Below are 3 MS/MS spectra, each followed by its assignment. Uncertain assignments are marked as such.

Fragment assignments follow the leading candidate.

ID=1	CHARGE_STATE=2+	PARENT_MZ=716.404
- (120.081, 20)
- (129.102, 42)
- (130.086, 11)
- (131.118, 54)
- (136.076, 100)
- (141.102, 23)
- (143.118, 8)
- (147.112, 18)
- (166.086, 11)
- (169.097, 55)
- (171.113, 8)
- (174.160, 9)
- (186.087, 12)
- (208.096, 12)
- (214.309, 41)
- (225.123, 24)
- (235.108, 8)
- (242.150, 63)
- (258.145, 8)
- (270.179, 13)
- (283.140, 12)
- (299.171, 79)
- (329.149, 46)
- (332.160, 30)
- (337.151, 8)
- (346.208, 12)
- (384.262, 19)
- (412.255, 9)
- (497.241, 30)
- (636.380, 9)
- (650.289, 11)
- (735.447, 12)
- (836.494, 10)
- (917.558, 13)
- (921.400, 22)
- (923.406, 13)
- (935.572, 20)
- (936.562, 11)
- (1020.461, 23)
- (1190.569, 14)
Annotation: 166.09 is y1 +F, 329.15 is y2 +Y, 497.24 is y4 +PA, 636.38 is b6, 735.45 is b7 +V, 836.49 is b8 +T, 935.57 is b9 +V, 917.56 is b9-H2O, 270.18 is internal AVV, 332.16 is internal PAY, 120.08 is imm F, 136.08 is imm Y
Call: KVTHAVVTVPAYF - very high
Calculated mass: 1430.7922 Da
Protein's organism: Mus musculus
Specificity: one end was not made by the enzyme

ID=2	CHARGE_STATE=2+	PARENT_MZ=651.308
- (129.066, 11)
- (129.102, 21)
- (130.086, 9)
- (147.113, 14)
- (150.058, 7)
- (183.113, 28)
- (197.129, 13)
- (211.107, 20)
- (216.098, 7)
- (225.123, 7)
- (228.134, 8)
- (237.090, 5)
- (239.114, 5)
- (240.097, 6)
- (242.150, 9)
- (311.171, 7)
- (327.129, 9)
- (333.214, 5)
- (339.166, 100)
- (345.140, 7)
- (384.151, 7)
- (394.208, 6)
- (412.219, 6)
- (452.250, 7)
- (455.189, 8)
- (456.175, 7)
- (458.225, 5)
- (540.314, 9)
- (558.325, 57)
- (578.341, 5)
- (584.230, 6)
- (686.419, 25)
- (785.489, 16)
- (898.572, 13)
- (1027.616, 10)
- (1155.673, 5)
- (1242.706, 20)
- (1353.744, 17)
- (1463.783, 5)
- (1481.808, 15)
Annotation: 150.06 is y1 +M, 237.09 is y2 +S, 183.11 is b2-NH3
Call: KAFYPEEISSM - low

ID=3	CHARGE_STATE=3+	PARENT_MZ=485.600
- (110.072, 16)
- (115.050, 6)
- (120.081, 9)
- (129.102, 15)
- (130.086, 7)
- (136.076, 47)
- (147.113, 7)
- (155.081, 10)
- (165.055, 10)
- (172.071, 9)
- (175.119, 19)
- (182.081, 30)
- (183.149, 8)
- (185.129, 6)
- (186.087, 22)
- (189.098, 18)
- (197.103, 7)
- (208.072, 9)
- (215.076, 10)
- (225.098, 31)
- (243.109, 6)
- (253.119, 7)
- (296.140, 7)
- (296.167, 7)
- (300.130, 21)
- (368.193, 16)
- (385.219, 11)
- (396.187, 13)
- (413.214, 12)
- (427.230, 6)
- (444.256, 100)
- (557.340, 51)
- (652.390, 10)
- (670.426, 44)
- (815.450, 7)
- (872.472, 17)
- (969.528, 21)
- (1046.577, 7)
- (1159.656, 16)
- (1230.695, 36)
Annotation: 175.12 is y1 +R, 296.17 is y4^2 +RYP, 1046.58 is y9, 1159.66 is y10 +L, 1230.70 is y11 +A, 225.10 is b2 +SH, 296.14 is b3 +A, 197.10 is a2, 385.22 is internal IDR, 110.07 is imm H, 136.08 is imm Y
Call: SHALVAGIDRYPR - moderate

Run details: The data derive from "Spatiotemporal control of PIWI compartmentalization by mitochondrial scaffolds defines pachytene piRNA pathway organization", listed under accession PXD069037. Material from Mus musculus was analysed. The proteins had been digested by trypsin. The instrument was Q Exactive. Fragment peaks have been charge-reduced to 1+ wherever their charge could be determined.